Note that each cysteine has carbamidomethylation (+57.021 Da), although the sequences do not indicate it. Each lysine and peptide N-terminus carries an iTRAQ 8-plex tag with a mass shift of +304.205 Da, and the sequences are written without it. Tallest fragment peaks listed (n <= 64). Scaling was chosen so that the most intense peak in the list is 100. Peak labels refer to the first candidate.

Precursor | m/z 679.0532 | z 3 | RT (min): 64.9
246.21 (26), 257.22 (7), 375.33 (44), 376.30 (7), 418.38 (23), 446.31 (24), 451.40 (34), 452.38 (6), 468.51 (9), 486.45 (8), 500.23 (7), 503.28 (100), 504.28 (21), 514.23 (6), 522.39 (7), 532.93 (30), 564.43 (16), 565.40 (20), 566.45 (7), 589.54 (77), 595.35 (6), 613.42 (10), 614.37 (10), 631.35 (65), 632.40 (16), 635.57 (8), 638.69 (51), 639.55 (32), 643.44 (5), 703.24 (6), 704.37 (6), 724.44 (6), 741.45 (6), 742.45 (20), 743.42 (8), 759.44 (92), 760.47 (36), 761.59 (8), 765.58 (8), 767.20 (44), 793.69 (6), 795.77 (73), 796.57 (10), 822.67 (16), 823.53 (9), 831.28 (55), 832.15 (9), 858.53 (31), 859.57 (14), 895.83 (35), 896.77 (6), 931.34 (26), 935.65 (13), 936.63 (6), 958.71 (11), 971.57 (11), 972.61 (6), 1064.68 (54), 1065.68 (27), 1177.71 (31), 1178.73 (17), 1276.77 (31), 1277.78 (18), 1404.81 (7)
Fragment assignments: y2 +AR 246.21, y3 +E 375.33, y4 +A 446.31, y5 +G 503.28, y6 +Q 631.35, y7 +Q 759.44, y8 +V 858.53, y9 +L 971.57, y9²⁺ 486.45, b1 +L 418.38, b2 +F 565.40, b4 +LS 765.58, b6 +GL 935.65, b6²⁺ 468.51, b7 +E 1064.68, b7²⁺ 532.93, b8 +L 1177.71, b8²⁺ 589.54, b9 +V 1276.77, b9²⁺ 638.69, b10 +Q 1404.81, b10²⁺ 703.24, b11²⁺ +Q 767.20, b12²⁺ +G 795.77, b13²⁺ +A 831.28, b14²⁺ +E 895.83, b15²⁺ +A 931.34, y6-H2O 613.42, y7-H2O 741.45, y7-NH3 742.45, y3 isotope 376.30, y5 isotope 504.28, b2 isotope 566.45, y6 isotope 632.40, y7-NH3 isotope 743.42, y7 isotope 760.47, y8 isotope 859.57, b6 isotope 936.63, y9 isotope 972.61, b7 isotope 1065.68, b8 isotope 1178.73, b9 isotope 1277.78
Peptide candidates:
#1 LFLSGLELVQQGAEAR 99%
Mods: only the fixed ones | Elemental formula: C84[13C]7H151N24[15N]O27 | Precursor error: -1.9 ppm | Share of listed intensity explained: 84% | Bonds covered: 13 of 15 | Stretches of unproven order: L3-S4, G5-L6

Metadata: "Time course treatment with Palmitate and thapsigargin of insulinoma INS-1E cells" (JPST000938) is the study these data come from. Sampled organism(s): Rattus rattus. Conditions of this sample: material: INS-1E insulinoma cells; strain: INS-1E. Enzyme: trypsin. Fragmentation: CID; instrument: LTQ Orbitrap Velos. MS2 resolution: low (0.5 m/z tolerance).